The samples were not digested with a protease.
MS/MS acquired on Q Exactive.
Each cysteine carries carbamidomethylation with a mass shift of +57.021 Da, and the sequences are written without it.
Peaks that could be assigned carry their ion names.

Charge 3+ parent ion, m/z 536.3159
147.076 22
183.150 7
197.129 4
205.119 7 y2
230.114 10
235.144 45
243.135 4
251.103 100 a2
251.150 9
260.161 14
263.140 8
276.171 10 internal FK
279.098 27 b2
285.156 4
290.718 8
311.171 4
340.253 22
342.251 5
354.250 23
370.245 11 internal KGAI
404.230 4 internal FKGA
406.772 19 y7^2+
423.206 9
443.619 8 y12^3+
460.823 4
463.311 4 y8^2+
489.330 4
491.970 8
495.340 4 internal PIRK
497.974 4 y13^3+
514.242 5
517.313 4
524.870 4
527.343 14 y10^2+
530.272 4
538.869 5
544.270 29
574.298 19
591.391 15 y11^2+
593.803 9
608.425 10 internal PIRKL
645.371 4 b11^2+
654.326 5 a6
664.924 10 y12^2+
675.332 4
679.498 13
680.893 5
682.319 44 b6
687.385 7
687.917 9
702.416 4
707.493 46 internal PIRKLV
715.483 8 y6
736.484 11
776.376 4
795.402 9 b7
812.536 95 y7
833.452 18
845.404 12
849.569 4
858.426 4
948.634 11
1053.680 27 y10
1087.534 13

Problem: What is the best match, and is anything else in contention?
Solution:
1) DYFKGAIPIRKLVS | 99%